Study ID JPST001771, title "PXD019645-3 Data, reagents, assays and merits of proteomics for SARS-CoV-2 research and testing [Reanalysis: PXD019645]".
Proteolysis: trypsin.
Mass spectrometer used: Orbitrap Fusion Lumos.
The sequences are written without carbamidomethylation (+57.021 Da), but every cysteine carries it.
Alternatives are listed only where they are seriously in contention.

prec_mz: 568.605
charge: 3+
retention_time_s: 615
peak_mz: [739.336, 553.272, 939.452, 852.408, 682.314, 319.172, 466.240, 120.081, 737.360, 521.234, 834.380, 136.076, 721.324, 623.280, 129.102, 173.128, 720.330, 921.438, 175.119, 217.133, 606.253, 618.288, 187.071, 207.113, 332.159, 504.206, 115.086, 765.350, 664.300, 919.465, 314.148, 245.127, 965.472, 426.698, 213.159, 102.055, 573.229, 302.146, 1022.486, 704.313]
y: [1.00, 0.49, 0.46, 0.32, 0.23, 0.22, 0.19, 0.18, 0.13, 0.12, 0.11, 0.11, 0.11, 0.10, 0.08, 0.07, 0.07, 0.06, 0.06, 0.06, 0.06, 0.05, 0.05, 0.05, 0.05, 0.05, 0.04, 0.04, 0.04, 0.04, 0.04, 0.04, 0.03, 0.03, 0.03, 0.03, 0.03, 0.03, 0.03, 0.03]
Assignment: YKDNPFSLGESFGSR, confident
Modifications: none
Chemical formula: C76H110N20O25
Calculated monoisotopic mass: 1702.7951 Da
Share of listed intensity explained: 87%
Cleavages seen: 10 of 14
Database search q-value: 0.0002
Precursor neutral mass: 1702.793 Da
Peak annotations: 102.055 -> Imm-E, 120.081 -> Imm-F, 136.076 -> Imm-Y, 175.119 -> y1, 187.071 -> internal GE, 245.127 -> y2-NH3, 302.146 -> y3-NH3, 314.148 -> internal PFS-H2O, 319.172 -> y3, 332.159 -> internal PFS, 426.698 -> b7^2+, 466.240 -> y4, 504.206 -> b4-NH3, 521.234 -> b4, 553.272 -> y5, 618.288 -> b5, 664.300 -> y6-H2O, 682.314 -> y6, 721.324 -> y7-H2O, 737.360 -> a6, 739.336 -> y7, 765.350 -> b6, 834.380 -> b7-H2O, 852.408 -> precursor^2+, 921.438 -> y9-H2O, 939.452 -> y9, 965.472 -> b8, 1022.486 -> b9